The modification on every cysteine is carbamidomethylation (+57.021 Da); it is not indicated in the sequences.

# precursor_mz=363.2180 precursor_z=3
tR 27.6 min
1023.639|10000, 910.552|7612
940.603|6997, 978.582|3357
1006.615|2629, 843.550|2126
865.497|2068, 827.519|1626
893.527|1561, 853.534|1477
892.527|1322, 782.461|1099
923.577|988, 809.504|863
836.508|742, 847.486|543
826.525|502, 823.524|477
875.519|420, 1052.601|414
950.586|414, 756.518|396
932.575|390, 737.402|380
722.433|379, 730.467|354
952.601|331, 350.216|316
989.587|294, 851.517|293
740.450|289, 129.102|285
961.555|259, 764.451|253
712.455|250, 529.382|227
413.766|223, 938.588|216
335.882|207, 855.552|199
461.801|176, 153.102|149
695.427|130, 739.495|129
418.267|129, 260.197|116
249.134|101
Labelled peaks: 260.197 = y2, 529.382 = y4, 756.518 = y6, 843.550 = y7, 940.603 = y8, 739.495 = y6-NH3, 826.525 = y7-NH3, 413.766 = y7-NH3 2+, 923.577 = y8-NH3, 461.801 = y8-H2O 2+, 764.451 = b7-CH4SO
Top hit: M[+15.9949]PSARLRKL (99%)
Modifications: oxidation on M1 | Calculated monoisotopic mass: 1086.6332 Da | Explained intensity: 23% | Bond coverage: 5 of 8 | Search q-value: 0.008 | Precursor neutral mass: 1086.632 Da | Order not fixed by the main ion series: A4-R5, L6-R7, K8-L9

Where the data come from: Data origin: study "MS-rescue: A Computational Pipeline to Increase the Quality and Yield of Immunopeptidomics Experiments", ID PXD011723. Organism: Homo sapiens. The samples were not digested with a protease. The measurements were made on Orbitrap Fusion Lumos.